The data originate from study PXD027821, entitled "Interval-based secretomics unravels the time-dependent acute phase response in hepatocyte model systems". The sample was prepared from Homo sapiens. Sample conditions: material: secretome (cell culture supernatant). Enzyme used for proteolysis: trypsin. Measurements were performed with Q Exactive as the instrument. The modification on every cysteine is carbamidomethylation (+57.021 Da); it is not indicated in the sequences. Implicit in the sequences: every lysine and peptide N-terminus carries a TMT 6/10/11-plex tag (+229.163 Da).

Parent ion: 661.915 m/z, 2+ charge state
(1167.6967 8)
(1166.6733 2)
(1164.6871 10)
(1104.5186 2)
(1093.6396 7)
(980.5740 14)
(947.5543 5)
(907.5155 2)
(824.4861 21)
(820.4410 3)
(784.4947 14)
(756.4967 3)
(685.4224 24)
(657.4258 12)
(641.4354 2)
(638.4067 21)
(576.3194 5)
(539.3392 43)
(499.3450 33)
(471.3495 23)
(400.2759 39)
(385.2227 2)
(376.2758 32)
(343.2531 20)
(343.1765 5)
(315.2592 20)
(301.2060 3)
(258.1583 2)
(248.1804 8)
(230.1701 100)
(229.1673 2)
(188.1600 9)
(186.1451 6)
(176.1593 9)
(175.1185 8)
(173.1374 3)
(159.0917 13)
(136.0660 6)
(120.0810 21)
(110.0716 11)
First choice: LGVWVYK
Match confidence: 0.99
Intensity explained: 77%
Bond coverage: 6 of 6
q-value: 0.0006
Source protein: Kelch domain-containing protein 2 (KLHDC2, Q9Y2U9)
Residues: 148-154
Species: Homo sapiens
Identified fragments:
- imm(W), 159.0917
- tag ion, 230.1701
- a1+, 315.2592
- internal GVW, 343.1765
- b1+, 343.2531
- y1+, 376.2758
- internal VWV, 385.2227
- b2+, 400.2759
- a3+, 471.3495
- b3+, 499.3450
- y2+, 539.3392
- y3+, 638.4067
- a4+, 657.4258
- b4+, 685.4224
- a5+, 756.4967
- b5+, 784.4947
- y4+, 824.4861
- b6+, 947.5543
- y6+, 980.5740